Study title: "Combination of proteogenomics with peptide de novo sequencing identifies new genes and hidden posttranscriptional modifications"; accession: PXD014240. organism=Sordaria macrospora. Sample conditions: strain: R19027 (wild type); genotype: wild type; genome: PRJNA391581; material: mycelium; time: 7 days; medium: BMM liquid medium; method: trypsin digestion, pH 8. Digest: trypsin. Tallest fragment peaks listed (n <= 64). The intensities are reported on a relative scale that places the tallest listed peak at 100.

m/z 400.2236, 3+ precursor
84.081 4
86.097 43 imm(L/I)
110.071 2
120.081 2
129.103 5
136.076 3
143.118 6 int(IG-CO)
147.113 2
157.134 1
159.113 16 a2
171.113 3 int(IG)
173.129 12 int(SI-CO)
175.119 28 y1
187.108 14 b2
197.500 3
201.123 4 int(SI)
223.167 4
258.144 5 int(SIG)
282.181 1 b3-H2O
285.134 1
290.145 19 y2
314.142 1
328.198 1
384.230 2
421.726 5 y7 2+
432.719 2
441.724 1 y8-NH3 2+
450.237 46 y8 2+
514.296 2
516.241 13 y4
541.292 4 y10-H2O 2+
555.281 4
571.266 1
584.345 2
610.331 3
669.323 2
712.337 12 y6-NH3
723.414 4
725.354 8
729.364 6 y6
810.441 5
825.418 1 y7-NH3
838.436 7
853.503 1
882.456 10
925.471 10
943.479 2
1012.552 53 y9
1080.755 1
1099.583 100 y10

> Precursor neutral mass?
(m/z − 1.00728) × 3 = 1197.649 Da.

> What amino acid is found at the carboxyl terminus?
Arginine, i.e. R.

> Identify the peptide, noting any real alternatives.
VSIGIGRPEDR
Assignment confidence: 99%

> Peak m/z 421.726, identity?
m/z 421.726, ion y7 2+, the last 7 residues (IGRPEDR), charge 2+.

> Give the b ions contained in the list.
b2.

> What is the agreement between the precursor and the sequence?
Error in ppm: +2.0 (calculated m/z 400.2228).

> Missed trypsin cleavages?
It has none.